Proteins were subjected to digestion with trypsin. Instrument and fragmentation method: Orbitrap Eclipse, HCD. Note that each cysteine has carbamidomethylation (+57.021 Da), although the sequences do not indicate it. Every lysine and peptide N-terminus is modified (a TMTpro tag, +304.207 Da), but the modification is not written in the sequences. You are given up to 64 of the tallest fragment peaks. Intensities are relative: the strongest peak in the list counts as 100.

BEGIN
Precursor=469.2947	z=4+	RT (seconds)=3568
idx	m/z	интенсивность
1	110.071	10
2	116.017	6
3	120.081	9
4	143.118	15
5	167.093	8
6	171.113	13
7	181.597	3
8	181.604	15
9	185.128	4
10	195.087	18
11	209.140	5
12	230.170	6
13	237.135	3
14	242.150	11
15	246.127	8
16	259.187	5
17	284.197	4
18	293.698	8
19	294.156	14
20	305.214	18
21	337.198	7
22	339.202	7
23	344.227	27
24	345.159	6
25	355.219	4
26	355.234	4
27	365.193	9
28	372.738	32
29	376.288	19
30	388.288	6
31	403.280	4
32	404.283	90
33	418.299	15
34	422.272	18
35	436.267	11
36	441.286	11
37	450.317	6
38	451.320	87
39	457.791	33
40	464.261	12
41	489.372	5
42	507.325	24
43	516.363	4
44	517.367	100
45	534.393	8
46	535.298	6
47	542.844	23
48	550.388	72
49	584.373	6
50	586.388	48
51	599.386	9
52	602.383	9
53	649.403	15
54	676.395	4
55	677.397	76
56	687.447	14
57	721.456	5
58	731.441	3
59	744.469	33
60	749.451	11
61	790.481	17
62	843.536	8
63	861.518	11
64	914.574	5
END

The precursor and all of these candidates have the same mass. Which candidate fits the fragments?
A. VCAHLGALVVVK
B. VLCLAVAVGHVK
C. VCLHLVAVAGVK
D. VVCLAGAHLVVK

VLCLAVAVGHVK, option B. Matches (b and y ions) = 3 for A, 18 for B, 5 for C and 3 for D.

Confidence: 99%
Fragment assignments: 451.320 = y1; 550.388 = y2; 687.447 = y3; 344.227 = y3^2+; 744.469 = y4; 372.738 = y4^2+; 843.536 = y5; 422.272 = y5^2+; 914.574 = y6; 457.791 = y6^2+; 507.325 = y7^2+; 542.844 = y8^2+; 599.386 = y9^2+; 404.283 = b1; 517.367 = b2; 677.397 = b3; 790.481 = b4; 861.518 = b5; 376.288 = a1; 489.372 = a2; 649.403 = a3; 143.118 = AV-CO internal; 167.093 = GH-CO internal; 171.113 = AV internal; 185.128 = LA internal; 195.087 = GH internal; 209.140 = HV-CO internal; 237.135 = HV internal; 242.150 = AVA internal; 284.197 = LAV internal; 294.156 = VGH internal; 345.159 = CLA internal; 355.234 = LAVA internal; 365.193 = AVGH internal; 110.071 = imm. H; 305.214 = intact tag